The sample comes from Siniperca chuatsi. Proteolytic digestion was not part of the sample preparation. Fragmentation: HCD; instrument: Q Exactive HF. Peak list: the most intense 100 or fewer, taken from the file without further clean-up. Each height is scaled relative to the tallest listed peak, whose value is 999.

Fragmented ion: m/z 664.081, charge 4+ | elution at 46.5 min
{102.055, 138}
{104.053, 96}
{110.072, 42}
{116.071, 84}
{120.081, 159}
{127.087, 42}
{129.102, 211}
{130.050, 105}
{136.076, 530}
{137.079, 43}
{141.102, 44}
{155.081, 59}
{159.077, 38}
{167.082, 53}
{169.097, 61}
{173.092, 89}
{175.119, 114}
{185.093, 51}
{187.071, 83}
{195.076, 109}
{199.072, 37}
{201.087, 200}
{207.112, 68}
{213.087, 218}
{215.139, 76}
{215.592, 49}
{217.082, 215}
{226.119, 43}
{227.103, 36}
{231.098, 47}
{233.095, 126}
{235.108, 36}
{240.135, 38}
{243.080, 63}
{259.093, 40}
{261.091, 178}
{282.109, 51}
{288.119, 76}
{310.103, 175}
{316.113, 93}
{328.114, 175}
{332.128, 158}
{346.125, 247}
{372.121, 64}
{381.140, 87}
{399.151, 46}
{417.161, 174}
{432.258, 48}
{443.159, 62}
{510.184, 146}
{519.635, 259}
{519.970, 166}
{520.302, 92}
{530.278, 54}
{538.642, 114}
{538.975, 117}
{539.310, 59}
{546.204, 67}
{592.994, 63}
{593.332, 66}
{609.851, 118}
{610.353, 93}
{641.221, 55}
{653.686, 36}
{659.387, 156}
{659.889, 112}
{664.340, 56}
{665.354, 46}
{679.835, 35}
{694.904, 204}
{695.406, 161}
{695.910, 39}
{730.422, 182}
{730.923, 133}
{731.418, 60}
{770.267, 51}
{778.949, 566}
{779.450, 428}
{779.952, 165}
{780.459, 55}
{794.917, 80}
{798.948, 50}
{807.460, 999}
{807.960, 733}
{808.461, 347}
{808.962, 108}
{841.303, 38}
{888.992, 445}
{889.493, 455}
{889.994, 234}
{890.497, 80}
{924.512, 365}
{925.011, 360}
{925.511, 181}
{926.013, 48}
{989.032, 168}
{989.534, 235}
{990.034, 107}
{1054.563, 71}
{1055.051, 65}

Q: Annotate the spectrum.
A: 175.119 (y(1)); 432.258 (y(3)); 609.851 (y(9)++); 659.387 (y(10)++); 694.904 (y(11)++); 730.422 (y(12)++); 778.949 (y(13)++); 519.635 (y(13)+++); 807.460 (y(14)++); 538.642 (y(14)+++); 888.992 (y(15)++); 592.994 (y(15)+++); 924.512 (y(16)++); 989.032 (y(17)++); 130.050 (b(1)); 231.098 (b(2)); 346.125 (b(3)); 417.161 (b(4)); 546.204 (b(5)); 798.948 (y(14)-NH3++); 213.087 (b(2)-H2O); 328.114 (b(3)-H2O); 399.151 (b(4)-H2O); 102.055 (a(1)); 127.087 (internal-GP-CO); 141.102 (internal-PA-CO); 155.081 (internal-GP); 159.077 (internal-DA-CO); 169.097 (internal-PA); 173.092 (internal-AE-CO); 187.071 (internal-DA); 199.072 (internal-TD-H2O); 201.087 (internal-AE); 207.112 (internal-AY-CO); 217.082 (internal-TD); 226.119 (internal-GPA); 227.103 (internal-PE); 233.095 (internal-EM-CO); 235.108 (internal-AY); 240.135 (internal-PAA); 243.080 (internal-EM-H2O); 261.091 (internal-EM); 288.119 (internal-TDA); 316.113 (internal-DAE); 332.128 (internal-AEM); 104.053 (immonium M); 136.076 (immonium Y); 137.079 (immonium Y iso1); 519.970 (y(13)+++ iso1); 520.302 (y(13)+++ iso2); 538.975 (y(14)+++ iso1); 539.310 (y(14)+++ iso2); 593.332 (y(15)+++ iso1); 610.353 (y(9)++ iso1); 659.889 (y(10)++ iso1); 695.406 (y(11)++ iso1); 695.910 (y(11)++ iso2); 730.923 (y(12)++ iso1); 731.418 (y(12)++ iso2); 779.450 (y(13)++ iso1); 779.952 (y(13)++ iso2); 780.459 (y(13)++ iso3); 807.960 (y(14)++ iso1); 808.461 (y(14)++ iso2); 808.962 (y(14)++ iso3); 889.493 (y(15)++ iso1); 889.994 (y(15)++ iso2); 890.497 (y(15)++ iso3); 925.011 (y(16)++ iso1); 925.511 (y(16)++ iso2); 926.013 (y(16)++ iso3); 989.534 (y(17)++ iso1); 990.034 (y(17)++ iso2)

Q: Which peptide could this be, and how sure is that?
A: (ac)-STDAEMEAYGPAAVYLRKPEKER - 99%

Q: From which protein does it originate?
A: Fast skeletal muscle myosin heavy chain isoform 2 (G0YU49), residues 2 to 24 (shared; other genes: 4).

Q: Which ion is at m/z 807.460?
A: The peak at m/z 807.460 is assigned to y(14)++, which represents the last 14 residues (GPAAVYLRKPEKER), charge 2+.

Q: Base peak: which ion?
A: Ion y(14)++ is the peak at m/z 807.460: the last 14 residues (GPAAVYLRKPEKER), charge 2+.

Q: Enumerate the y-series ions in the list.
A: y1, y3, y9, y10, y11, y12, y13, y14, y15, y16 and y17.